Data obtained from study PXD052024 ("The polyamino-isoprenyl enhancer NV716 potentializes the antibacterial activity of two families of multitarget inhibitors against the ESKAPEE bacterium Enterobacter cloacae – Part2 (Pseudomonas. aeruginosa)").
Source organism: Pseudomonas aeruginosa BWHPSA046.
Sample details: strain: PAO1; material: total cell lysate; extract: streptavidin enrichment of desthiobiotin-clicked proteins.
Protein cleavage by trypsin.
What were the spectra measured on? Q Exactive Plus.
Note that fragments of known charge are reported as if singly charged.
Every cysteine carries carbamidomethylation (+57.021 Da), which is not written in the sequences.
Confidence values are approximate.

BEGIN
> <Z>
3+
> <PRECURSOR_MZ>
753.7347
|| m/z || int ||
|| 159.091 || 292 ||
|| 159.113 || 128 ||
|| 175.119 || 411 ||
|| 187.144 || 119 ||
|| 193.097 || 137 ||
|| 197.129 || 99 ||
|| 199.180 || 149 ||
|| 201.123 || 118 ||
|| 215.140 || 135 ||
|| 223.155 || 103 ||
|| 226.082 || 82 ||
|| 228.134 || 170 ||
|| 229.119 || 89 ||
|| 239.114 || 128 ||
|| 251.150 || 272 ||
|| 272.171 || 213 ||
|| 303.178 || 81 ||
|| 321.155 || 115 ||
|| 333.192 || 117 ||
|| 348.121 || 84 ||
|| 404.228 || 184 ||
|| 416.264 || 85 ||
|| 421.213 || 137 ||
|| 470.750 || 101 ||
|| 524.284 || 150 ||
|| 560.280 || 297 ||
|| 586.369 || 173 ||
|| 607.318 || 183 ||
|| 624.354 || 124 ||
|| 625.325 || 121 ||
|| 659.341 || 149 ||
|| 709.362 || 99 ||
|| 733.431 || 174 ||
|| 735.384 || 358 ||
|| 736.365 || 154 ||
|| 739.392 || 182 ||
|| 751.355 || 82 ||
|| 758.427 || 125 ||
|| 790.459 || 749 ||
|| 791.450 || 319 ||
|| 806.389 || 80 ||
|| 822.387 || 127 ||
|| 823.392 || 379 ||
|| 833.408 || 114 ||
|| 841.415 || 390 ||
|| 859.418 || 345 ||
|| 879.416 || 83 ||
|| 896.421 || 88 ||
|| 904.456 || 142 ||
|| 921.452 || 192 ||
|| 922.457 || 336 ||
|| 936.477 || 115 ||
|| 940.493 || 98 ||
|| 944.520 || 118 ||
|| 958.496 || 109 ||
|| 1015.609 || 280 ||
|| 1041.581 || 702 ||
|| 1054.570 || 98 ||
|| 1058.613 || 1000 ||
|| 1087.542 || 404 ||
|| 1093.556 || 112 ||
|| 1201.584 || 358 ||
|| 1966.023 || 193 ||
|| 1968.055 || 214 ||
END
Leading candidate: HLSVSTFSVENPK[Carbamyl]GFGLLQR
Conf.: 90%
Modified residues: carbamylation on K13
Calculated monoisotopic mass: 2258.1808 Da
Matched intensity: 52%
Species: Pseudomonas aeruginosa
Residues the ladder does not order: H1-L2, S3-S5, F7-V9, P12-K13, G16-L17
Interpreted peaks:
y1 175.119
y2 303.178
y3 416.264
y5 586.369
y6 733.431
y7 790.459
y9 1058.613
b2 251.150
b5 524.284
b6 625.325
b9 958.496
b10 1087.542
b11 1201.584
b13 2+ 735.384
b17 2+ 922.457
y8-NH3 944.520
y9-NH3 1041.581
b6-H2O 607.318
b8-H2O 841.415
b8-H2O 2+ 421.213
b9-H2O 940.493
b9-H2O 2+ 470.750
a2 223.155
int(LS) 201.123
int(VE) 229.119